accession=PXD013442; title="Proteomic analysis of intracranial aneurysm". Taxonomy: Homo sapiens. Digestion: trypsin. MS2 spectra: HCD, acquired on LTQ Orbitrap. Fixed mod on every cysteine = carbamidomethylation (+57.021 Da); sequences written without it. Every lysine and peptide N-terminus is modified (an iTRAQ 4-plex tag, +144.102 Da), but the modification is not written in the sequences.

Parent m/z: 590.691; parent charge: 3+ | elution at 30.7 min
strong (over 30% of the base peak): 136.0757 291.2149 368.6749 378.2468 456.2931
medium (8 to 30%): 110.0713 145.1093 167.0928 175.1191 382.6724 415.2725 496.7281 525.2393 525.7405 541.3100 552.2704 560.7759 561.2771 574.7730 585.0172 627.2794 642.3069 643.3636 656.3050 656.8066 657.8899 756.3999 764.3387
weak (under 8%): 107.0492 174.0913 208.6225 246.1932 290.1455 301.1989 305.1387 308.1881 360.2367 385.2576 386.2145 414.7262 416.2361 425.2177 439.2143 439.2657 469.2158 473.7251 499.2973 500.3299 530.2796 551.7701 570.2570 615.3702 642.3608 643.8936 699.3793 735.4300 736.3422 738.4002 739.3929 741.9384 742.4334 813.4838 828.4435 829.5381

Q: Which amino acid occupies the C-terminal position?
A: R = arginine.

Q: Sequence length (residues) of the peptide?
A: Its length is 13 residues.

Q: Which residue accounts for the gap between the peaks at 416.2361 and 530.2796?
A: The observed gap, 114.0435, agrees with the residue mass of asparagine (N), 114.0429.

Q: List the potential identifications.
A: RDNIQGITKPAIR
Reliability: 99%

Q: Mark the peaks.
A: 145.1093 cleaved tag; 175.1191 y1; 208.6225 b2^2; 386.2145 b5^2; 414.7262 b6^2; 415.2725 y6^2; 416.2361 b2; 439.2657 y4-NH3; 456.2931 y4; 500.3299 y8^2; 530.2796 b3; 585.0172 precursor-NH3^3; 615.3702 a4; 643.3636 b4; 657.8899 b9^2; 735.4300 y12^2; 741.9384 b11^2; 742.4334 b11^2 isotope; 828.4435 b6; 829.5381 y6

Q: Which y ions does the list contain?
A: y1, y4, y6, y8 and y12.